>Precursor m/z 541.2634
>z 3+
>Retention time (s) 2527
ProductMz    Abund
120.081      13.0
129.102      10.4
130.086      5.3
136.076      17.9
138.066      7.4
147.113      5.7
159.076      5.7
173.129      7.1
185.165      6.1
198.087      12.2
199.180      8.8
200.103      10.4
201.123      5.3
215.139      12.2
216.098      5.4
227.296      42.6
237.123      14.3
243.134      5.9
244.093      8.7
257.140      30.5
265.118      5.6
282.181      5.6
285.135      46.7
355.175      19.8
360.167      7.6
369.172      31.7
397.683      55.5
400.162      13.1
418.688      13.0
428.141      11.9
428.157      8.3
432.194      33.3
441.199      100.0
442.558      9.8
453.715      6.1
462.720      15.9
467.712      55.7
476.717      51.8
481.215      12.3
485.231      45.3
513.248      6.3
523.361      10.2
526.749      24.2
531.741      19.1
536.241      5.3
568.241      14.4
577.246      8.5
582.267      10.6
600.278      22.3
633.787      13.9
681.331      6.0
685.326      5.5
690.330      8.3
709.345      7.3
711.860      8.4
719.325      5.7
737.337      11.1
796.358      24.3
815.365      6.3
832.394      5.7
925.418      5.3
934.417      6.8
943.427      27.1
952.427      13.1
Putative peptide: ELLIEM[Oxidation]EDWKGDK
Match confidence: 40%
Alternative assignments: something else - 60%
Observed mass: 1620.768 Da
Explained peaks: y1-H2O 129.102, y1-NH3 130.086, y1 147.113, a2 215.139, b2 243.134, y9-H2O^2+ 568.241, y9^2+ 577.246, y10^2+ 633.787, y11-H2O^2+ 681.331, y11^2+ 690.330

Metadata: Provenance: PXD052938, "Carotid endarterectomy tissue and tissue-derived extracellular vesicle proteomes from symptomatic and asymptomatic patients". Sampled organism(s): Homo sapiens. Carotid endarterectomy specimens from symptomatic and asymptomatic patients were dissected into the maximally diseased plaque zone and adjacent marginal zones. Extracellular vesicles were isolated from each region and profiled by label-free proteomics alongside a subset of intact tissues. The aim is to see how the plaque vesicle proteome differs by symptom status and tissue region. Digestion enzyme: trypsin. Instrument used: Orbitrap Exploris 480. Fragmentation used: HCD.